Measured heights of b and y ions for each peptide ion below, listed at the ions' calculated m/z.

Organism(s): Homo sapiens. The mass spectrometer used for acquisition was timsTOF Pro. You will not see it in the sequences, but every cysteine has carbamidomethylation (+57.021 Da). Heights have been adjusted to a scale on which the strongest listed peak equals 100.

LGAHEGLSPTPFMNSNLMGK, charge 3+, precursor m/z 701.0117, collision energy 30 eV
204.134 10 y2
335.175 13 y3
379.209 10 b4
382.192 10 y7^2
383.198 10 b8^2
431.725 30 b9^2
447.712 17 y8^2
448.259 16 y4
482.248 20 b10^2
508.251 7 b5
530.775 39 b11^2
562.302 16 y5
565.273 15 b6
569.773 100 y10^2
604.309 14 b12^2
649.334 22 y6
668.823 15 y12^2
669.829 10 b13^2
678.357 39 b7
712.339 15 y13^2
726.851 21 b14^2
763.377 12 y7
765.389 70 b8
827.388 11 b16^2
861.913 12 y16^2
883.930 12 b17^2
894.417 40 y8
963.489 50 b10
994.472 15 y19^2
1041.486 15 y9
1138.538 15 y10
1207.611 1 b12
1239.586 7 y11
1336.639 4 y12

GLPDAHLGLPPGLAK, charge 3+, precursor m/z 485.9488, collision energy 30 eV
268.166 24 b3
296.148 37 b6^2
331.234 39 y3
388.255 34 y4
454.230 35 b5
485.308 47 y5
501.808 33 y10^2
537.327 31 y11^2
563.306 31 b12^2
582.361 100 y6
591.289 81 b6
594.840 31 y12^2
643.367 56 y13^2
695.445 4 y7
704.373 47 b7
752.466 24 y8
865.551 8 y9
1002.609 16 y10
1068.584 4 b11

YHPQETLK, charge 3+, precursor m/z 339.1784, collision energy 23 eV
301.130 42 b2
361.245 34 y3
398.182 44 b3
490.287 17 y4
526.241 35 b4
618.346 100 y5
655.283 34 b5
715.398 32 y6

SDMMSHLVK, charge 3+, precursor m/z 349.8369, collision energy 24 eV
359.265 94 y3
423.222 61 y7^2
496.324 83 y4
583.356 50 y5
714.397 100 y6

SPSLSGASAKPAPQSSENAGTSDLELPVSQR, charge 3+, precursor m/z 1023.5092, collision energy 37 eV
586.331 65 y5
600.299 55 b7
699.415 55 y6
941.541 100 y8
1242.098 75 b26^2

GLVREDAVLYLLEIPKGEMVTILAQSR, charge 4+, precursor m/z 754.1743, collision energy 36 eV
390.210 100 y3
461.247 68 y4
574.311 38 y10^2
574.331 23 y5
687.415 44 y6
736.411 84 b13^2
741.389 57 b7
788.462 53 y7
840.457 54 b8
841.480 37 b15^2
893.001 55 y16^2
1116.605 55 b10

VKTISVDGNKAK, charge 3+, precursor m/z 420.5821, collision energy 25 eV
372.219 40 b7^2
409.722 34 y8^2
457.751 56 b9^2
466.264 81 y9^2
516.788 100 y10^2
517.309 51 y5
529.334 42 b5
557.317 60 b11^2
628.403 13 b6
731.405 64 y7
800.451 45 b8
818.437 40 y8
914.494 23 b9
931.521 43 y9

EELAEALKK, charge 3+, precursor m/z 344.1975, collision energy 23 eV
259.092 97 b2
275.208 47 y2
386.750 64 y7^2
388.292 33 y3
459.329 72 y4
572.256 22 b5
588.372 100 y5
659.409 71 y6
772.493 47 y7

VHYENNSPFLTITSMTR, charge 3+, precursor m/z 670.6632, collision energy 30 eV
379.167 28 b6^2
400.198 19 b3
471.209 27 b8^2
494.239 30 y4
529.241 30 b4
544.743 17 b9^2
583.816 26 y10^2
595.287 100 y5
643.283 19 b5
651.809 34 b11^2
708.351 17 b12^2
708.371 31 y6
757.326 39 b6
758.875 28 b13^2
809.419 37 y7
844.358 31 b7
887.427 14 y15^2
918.435 22 b16^2
922.503 43 y8
1069.571 14 y9
1088.480 15 b9

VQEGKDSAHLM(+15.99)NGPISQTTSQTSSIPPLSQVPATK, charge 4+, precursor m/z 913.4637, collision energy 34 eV
319.198 25 y3
414.198 22 b4
416.250 26 y4
515.319 22 y5
519.303 100 y10^2
606.788 44 b11^2
643.377 16 y6
663.809 25 b12^2
692.320 26 b13^2
730.409 3 y7
840.904 22 b16^2
843.493 11 y8
904.933 8 b17^2
940.546 13 y9
955.457 24 b18^2
1037.599 27 y10
1150.683 23 y11
1425.795 7 y14
1497.764 15 y29^2

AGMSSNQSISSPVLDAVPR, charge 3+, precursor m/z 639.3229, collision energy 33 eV
260.106 10 b3
272.172 15 y2
371.240 21 y3
433.758 50 y8^2
442.277 100 y4
477.274 22 y9^2
548.213 17 b6
557.304 56 y5
670.388 58 y6
676.272 5 b7
763.304 33 b8
769.457 13 y7
785.415 10 y15^2
866.509 81 y8
876.388 13 b9
953.541 7 y9
1040.573 13 y10
1050.452 9 b11
1153.658 14 y11